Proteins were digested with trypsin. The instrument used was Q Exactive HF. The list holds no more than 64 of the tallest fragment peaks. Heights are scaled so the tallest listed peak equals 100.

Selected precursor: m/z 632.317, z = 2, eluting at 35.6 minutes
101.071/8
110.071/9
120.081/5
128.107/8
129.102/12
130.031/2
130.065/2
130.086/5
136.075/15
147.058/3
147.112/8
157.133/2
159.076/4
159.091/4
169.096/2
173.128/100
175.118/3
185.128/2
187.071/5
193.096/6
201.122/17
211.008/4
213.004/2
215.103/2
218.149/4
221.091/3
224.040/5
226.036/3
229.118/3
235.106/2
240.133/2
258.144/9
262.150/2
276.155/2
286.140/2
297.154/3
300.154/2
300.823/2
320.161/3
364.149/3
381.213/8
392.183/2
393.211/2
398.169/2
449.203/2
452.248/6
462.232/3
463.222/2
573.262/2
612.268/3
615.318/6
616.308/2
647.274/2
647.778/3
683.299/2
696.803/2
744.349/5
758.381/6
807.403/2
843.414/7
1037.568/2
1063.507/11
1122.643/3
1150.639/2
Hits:
#1 SIGYVEYAYAK [very strong]
Mods: none
Elemental formula: C60H86N12O18
Monoisotopic mass: 1262.6183 Da
Matched intensity: 65%
Bond coverage: 9 of 10
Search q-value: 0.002
Specificity: one end was not made by the enzyme
Peaks accounted for: 147.112 is y1, 218.149 is y2, 381.213 is y3, 452.248 is y4, 615.318 is y5, 744.349 is y6, 843.414 is y7, 1063.507 is y9, 201.122 is b2, 258.144 is b3, 129.102 is y1-18, 130.086 is y1-17, 240.133 is b3-18, 173.128 is a2, 193.096 is int. GY-28, 221.091 is int. GY, 229.118 is int. VE, 235.106 is int. YA, 320.161 is int. GYV, 364.149 is int. EYA, 398.169 is int. YAY, 449.203 is int. GYVE, 136.075 is Y immonium